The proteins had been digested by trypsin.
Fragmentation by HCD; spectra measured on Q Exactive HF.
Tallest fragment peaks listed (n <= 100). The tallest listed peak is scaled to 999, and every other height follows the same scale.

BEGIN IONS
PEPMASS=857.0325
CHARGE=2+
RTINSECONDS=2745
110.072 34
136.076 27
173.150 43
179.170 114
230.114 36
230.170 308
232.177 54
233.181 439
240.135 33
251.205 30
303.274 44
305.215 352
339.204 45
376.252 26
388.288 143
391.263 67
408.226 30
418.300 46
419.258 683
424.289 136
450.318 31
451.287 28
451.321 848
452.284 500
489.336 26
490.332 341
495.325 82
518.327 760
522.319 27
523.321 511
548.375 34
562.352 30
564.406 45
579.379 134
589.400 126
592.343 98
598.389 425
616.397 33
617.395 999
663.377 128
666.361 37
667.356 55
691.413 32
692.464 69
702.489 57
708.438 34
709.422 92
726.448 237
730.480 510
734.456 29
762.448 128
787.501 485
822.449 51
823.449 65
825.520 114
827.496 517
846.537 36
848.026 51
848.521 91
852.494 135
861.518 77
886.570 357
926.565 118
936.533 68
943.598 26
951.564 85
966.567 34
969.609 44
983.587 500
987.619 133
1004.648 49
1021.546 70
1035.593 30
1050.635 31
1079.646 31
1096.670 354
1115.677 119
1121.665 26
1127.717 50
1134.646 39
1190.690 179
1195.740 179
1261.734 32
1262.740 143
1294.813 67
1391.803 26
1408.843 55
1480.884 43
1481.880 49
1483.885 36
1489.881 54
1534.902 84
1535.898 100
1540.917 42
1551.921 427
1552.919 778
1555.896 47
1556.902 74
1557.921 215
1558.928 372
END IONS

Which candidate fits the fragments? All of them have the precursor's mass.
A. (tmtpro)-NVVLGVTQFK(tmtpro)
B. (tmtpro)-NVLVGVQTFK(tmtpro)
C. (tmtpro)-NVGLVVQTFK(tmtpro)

(tmtpro)-NVVLGVTQFK(tmtpro), labeled A.

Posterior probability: 99%
Marked peaks: 230.114: int. TQ, 305.215: cleaved tag, 391.263: a_1, 419.258: b_1, 451.321: y_1, 490.332: a_2, 518.327: b_2, 589.400: a_3, 598.389: y_2, 617.395: b_3, 702.489: a_4, 708.438: y_3-H2O, 709.422: y_3-NH3, 726.448: y_3, 730.480: b_4, 787.501: b_5, 827.496: y_4, 848.026: precursor-H2O^2+, 848.521: precursor-NH3^2+, 886.570: b_6, 926.565: y_5, 966.567: y_6-NH3, 969.609: b_7-H2O, 983.587: y_6, 987.619: b_7, 1079.646: y_7-NH3, 1096.670: y_7, 1115.677: b_8, 1195.740: y_8, 1262.740: b_9, 1294.813: y_9